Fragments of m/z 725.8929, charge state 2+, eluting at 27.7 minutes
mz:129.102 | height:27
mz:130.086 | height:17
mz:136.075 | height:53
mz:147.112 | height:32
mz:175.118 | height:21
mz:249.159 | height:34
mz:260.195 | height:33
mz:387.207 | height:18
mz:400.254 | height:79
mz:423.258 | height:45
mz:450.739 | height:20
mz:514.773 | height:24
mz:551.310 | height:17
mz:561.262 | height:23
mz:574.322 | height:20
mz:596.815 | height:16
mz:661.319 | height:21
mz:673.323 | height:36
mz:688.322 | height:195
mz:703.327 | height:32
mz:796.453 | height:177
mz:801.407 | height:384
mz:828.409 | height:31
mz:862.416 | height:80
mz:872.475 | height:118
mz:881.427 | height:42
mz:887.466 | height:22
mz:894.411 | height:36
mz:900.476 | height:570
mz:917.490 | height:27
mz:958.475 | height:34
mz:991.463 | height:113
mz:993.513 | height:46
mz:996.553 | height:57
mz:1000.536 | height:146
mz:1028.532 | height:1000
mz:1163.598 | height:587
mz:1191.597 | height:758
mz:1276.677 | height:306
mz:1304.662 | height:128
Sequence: SITRDDLVQYIK [0.90]
Error: -7.9 ppm
Matched intensity: 83%
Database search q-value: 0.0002
Protein: mitochondrial processing peptidase (PPAR00522_LOCUS13793, A0A7S0V6E6)
Location: 221-232
Stretches of unproven order: S1-R4
Peak assignments:
y1-H2O+	129.102
y1-NH3+	130.086
Imm-Y	136.075
y1+	147.112
y2+	260.195
y3+	423.258
b8++	450.739
b9++	514.773
y4+	551.310
b6+	688.322
b7+	801.407
a8+	872.475
b8+	900.476
y8+	993.513
a9+	1000.536
b9+	1028.532
a10+	1163.598
b10+	1191.597
a11+	1276.677
b11+	1304.662

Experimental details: Source organism: Polytomella sp. SAG 198.80. Sample conditions: strain: SAG 198.80; material: cells; medium: HBP medium with butyrate (1 gC/L); time: exponential growth phase. Proteolysis: trypsin. Data were collected on Q Exactive HF.